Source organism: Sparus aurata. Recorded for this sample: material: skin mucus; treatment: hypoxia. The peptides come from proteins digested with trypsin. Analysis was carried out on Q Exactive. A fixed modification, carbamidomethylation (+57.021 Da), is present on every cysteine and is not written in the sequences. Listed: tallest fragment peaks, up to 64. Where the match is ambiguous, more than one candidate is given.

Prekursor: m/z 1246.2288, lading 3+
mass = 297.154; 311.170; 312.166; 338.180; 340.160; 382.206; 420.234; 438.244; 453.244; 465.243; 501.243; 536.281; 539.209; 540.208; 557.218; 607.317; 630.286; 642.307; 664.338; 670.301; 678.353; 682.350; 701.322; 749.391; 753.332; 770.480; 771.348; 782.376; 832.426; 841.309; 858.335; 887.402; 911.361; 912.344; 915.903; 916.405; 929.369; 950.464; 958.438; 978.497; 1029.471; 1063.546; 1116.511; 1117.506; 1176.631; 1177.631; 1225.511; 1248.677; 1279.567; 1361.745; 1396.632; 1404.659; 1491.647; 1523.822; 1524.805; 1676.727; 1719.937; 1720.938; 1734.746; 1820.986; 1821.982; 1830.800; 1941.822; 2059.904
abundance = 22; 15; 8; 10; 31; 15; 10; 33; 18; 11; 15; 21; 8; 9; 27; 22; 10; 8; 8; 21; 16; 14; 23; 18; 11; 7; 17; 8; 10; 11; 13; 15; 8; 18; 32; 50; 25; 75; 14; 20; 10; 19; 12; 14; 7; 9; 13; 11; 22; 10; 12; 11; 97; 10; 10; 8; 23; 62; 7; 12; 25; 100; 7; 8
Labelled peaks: 297.154 (APQ internal) | 311.170 (APAA internal) | 338.180 (y(2)) | 340.160 (QPGG internal) | 382.206 (PAAAA internal) | 453.244 (PAAAAA internal) | 465.243 (PQAPA internal) | 501.243 (y(3)) | 536.281 (PQAPAA internal) | 630.286 (y(4)) | 701.322 (y(5)) | 841.309 (b(8)-NH3) | 858.335 (b(8)) | 887.402 (y(6)) | 911.361 (b(9)-H2O) | 912.344 (b(9)-NH3) | 915.903 (y(16)^2) | 916.405 (y(16)^2 isotope) | 929.369 (b(9)) | 958.438 (y(7)) | 1029.471 (y(8)) | 1116.511 (y(9)) | 1117.506 (y(9) isotope) | 1225.511 (b(12)) | 1279.567 (y(10)) | 1404.659 (y(27)^2) | 1491.647 (y(12)) | 1676.727 (y(14)) | 1830.800 (y(16)) | 1941.822 (y(17)-NH3) | 2059.904 (y(18))
Rank 1: DAWDNGQAAPQAPAAAAATQPGGQPDYSAAWAEYYR
Confidence in the match: 0.90
Modified residues: none | Monoisotopic mass: 3735.6615 Da | Precursor mass error: +0.8 ppm | Share of listed intensity explained: 54% | Bonds covered: 16 of 35
Another precursor seems to contribute: SPDEGAITPVYLALLPAGATDPHGK, 2+, precursor 1245.65. Ions: 438.244 (y(4)) | 557.218 (b(6)) | 670.301 (b(7)) | 771.348 (b(8)) | 782.376 (y(8)) | 950.464 (y(10)) | 1063.546 (y(11)) | 1176.631 (y(12)) | 1523.822 (y(15)) | 1719.937 (y(17)) | 1820.986 (y(18))